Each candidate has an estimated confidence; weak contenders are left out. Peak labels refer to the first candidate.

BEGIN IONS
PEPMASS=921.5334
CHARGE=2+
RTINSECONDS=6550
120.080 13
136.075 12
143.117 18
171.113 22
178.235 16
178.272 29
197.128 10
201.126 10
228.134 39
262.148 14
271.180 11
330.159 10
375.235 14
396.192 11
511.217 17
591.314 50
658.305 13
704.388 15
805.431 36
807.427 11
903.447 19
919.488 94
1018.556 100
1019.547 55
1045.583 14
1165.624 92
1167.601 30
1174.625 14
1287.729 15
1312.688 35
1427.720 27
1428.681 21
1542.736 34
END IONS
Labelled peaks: 1045.583 [y10] | 1174.625 [y11 +E] | 1287.729 [y12 +L] | 171.113 [b2 +GI] | 143.117 [a2]
Candidates:
1) GIVTALLESDVNIALVSK	0.60
Precursor neutral mass: 1841.052 Da

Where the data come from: Sample details: organism: Saccharomyces cerevisiae. enzyme=trypsin. Peptide fragmentation: HCD.